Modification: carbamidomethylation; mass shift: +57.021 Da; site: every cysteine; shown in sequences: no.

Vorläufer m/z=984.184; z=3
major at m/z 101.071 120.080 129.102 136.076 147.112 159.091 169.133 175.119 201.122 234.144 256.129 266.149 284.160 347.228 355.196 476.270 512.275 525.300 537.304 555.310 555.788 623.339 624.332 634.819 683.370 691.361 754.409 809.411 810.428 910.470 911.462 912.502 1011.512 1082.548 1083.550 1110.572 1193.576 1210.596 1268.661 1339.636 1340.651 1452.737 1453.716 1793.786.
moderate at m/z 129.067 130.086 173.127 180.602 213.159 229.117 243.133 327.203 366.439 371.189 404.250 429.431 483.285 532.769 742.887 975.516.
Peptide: SAPVSLQSAATSVSLVLEQATTWFELSK
Assignment confidence: 98%
Modifications: none | Bond coverage: 16 of 27 | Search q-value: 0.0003 | Protein: Adhesion G protein-coupled receptor E1 (Adgre1, Q61549) | Taxon: Mus musculus | Precursor neutral mass: 2949.530 Da
Peaks accounted for:
* 147.112 = y1
* 234.144 = y2
* 347.228 = y3
* 476.270 = y4
* 623.339 = y5
* 809.411 = y6
* 910.470 = y7
* 1011.512 = y8
* 1082.548 = y9
* 1210.596 = y10
* 1339.636 = y11
* 1452.737 = y12
* 256.129 = b3
* 355.196 = b4
* 555.310 = b6
* 683.370 = b7
* 129.102 = y1-H2O
* 130.086 = y1-NH3
* 532.769 = y9-H2O^2+
* 1193.576 = y10-NH3
* 537.304 = b6-H2O
* 1268.661 = b14-H2O
* 327.203 = a4
* 173.127 = int. SL-CO
* 201.122 = int. SL
* 213.159 = int. LV
* 243.133 = int. LE
* 266.149 = int. PVS-H2O
* 284.160 = int. PVS
* 371.189 = int. LEQ
* 525.300 = int. PVSLQ
* 101.071 = imm. Q
* 120.080 = imm. F
* 159.091 = imm. W
* 1083.550 = y9 13C
* 1340.651 = y11 13C

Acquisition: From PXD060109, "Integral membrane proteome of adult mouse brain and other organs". Taxon: Mus musculus. Membrane preparations extracted with 100 mM Na2CO3 pH 11, pellets solubilized in ComplexioLyte91, short SDS-PAGE, in-gel tryptic digestion; nanoLC C18 reversed-phase, LTQ Orbitrap XL (also Q Exactive HF-X), label-free quantification. Experimental condition: genotype: wild type; material: spleen; extract: integral membrane fraction (carbonate-extracted); time: adult. The protease used was trypsin.